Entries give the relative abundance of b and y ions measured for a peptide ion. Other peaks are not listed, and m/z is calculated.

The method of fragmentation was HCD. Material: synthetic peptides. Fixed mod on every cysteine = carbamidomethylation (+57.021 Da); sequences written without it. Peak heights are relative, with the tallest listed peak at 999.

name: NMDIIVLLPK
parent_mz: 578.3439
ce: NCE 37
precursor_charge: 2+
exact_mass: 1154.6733
peaks:
  147.113: 102  # y_1
  244.166: 999  # y_2
  246.091: 401  # b_2
  357.250: 223  # y_3
  361.118: 308  # b_3
  470.334: 116  # y_4
  474.202: 54  # b_4
  569.402: 172  # y_5
  587.286: 19  # b_5
  682.486: 173  # y_6
  686.354: 10  # b_6
  795.570: 64  # y_7
  910.597: 104  # y_8
  1041.638: 2  # y_9

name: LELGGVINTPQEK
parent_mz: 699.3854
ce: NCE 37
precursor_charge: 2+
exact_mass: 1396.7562
peaks:
  147.113: 28  # y_1
  243.134: 736  # b_2
  276.155: 94  # y_2
  356.218: 25  # b_3
  404.214: 44  # y_3
  413.239: 8  # b_4
  470.261: 19  # b_5
  501.267: 999  # y_4
  569.329: 19  # b_6
  602.314: 201  # y_5
  716.357: 239  # y_6
  829.441: 277  # y_7
  928.510: 39  # y_8
  985.531: 74  # y_9
  1042.553: 208  # y_10
  1155.637: 81  # y_11
  1284.679: 7  # y_12

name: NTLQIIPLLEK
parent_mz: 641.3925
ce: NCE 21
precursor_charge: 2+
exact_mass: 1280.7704
peaks:
  147.113: 40  # y_1
  216.098: 662  # b_2
  276.155: 73  # y_2
  329.182: 391  # b_3
  389.239: 43  # y_3
  457.241: 382  # b_4
  477.305: 87  # y_8²⁺
  502.324: 12  # y_4
  533.847: 547  # y_9²⁺
  570.325: 378  # b_5
  584.371: 82  # y_10²⁺
  599.376: 707  # y_5
  683.409: 209  # b_6
  712.460: 727  # y_6
  780.461: 6  # b_7
  825.544: 846  # y_7
  893.545: 18  # b_8
  953.603: 999  # y_8
  1006.630: 27  # b_9
  1066.687: 388  # y_9
  1135.672: 16  # b_10
  1167.735: 3  # y_10

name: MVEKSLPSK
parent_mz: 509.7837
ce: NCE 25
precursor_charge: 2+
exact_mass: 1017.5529
peaks:
  147.113: 161  # y_1
  231.116: 620  # b_2
  234.145: 91  # y_2
  330.208: 12  # y_6²⁺
  331.198: 386  # y_3
  360.159: 165  # b_3
  393.215: 6  # b_7²⁺
  394.729: 281  # y_7²⁺
  436.731: 10  # b_8²⁺
  444.263: 330  # y_8²⁺
  488.254: 62  # b_4
  531.314: 302  # y_5
  575.286: 44  # b_5
  659.409: 293  # y_6
  688.370: 174  # b_6
  785.423: 40  # b_7
  788.451: 999  # y_7
  872.455: 89  # b_8
  887.520: 214  # y_8